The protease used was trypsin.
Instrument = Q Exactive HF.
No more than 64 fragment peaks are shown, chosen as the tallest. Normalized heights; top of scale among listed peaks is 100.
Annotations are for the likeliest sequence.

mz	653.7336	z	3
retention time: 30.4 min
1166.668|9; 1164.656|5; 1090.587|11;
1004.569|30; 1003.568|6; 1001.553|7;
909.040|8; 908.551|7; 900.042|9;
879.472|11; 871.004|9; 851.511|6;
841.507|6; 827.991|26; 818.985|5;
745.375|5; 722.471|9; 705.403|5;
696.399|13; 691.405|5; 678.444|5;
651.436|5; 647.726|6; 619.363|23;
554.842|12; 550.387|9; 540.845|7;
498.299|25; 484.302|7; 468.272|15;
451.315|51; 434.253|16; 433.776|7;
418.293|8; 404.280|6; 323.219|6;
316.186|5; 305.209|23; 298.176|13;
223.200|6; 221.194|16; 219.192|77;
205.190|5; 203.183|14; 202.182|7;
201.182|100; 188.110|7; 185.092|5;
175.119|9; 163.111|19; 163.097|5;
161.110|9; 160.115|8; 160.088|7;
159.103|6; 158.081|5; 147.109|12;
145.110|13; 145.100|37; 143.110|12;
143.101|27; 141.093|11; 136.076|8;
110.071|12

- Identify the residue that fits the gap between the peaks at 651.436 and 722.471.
  The observed gap, 71.035, agrees with the residue mass of alanine (A), 71.037.

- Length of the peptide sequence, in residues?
  Number of residues: 9.

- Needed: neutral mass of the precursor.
  Evaluating 3 × (m/z − 1.00728) gives 1958.179 Da.

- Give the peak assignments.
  {"451.32": "y1 +K[iTRAQ8plex]", "550.39": "y2 +V", "651.44": "y3 +T", "722.47": "y4 +A", "851.51": "y5 +E", "434.25": "b1 +[iTRAQ8plex]-E", "433.78": "b2^2 +K[iTRAQ8plex]", "498.30": "b3^2 +E", "554.84": "b4^2 +L", "619.36": "b5^2 +E", "705.40": "b7^2 +AT", "696.40": "b7-H2O^2", "647.73": "precursor-H2O^3", "305.21": "whole tag"}

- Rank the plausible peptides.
  [iTRAQ8plex]-EK[iTRAQ8plex]ELEATVK[iTRAQ8plex] [0.99]

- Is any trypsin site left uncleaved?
  The enzyme failed to cut after K2, giving a count of 1.

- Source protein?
  Flotillin-1 (C7M84_011035, A0A3R7PLU5), residues 302 to 310.

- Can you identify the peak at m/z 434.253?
  m/z 434.253, ion b1, the first residue (E), charge 1+.